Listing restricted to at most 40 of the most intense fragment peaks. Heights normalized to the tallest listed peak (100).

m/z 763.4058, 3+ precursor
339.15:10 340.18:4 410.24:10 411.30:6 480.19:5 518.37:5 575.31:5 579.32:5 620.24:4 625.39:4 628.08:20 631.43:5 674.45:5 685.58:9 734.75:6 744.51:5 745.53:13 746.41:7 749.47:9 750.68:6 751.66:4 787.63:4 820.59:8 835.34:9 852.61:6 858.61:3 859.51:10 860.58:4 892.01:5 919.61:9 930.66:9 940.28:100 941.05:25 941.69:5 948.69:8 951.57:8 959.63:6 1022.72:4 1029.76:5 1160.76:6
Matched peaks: 518.37 y4; 631.43 y5 +I; 744.51 y6 +I; 859.51 y7 +D; 930.66 y8 +A; 1029.76 y9 +V; 579.32 y10++ +Q; 628.08 y11++ +P; 685.58 y12++ +D; 835.34 y15++ +EAV; 940.28 y17++ +PL; 339.15 b3 +[-17.0265]-QLN; 410.24 b4 +A; 749.47 b7 +PLE; 919.61 b9 +AV; 941.69 b18-H2O++; 860.58 y7 isotope
Sequence: [-17.0265]-QLNAPLEAVDPQVADIIELEK (99%)
PTMs: cyclisation to pyroglutamate on the N-terminus; Calculated mass: 2287.1947 Da; Mass error: +0.4 ppm; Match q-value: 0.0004; Observed mass: 2287.196 Da; Order taken from the database: Q1-N3, P5-L6, A8-V9, E18-K21

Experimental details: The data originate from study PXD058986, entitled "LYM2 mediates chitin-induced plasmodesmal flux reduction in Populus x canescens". Organism of origin: Populus tremula x Populus alba. Experimental condition: strain: INRA 717-1B4; material: leaf; extract: chitin bead affinity pull-down, SDS-PAGE gel slice in-gel tryptic digest. Protease for the digest: trypsin. Tandem mass spectra were obtained on LTQ Orbitrap Velos. Fragment m/z values are accurate only to about 0.5.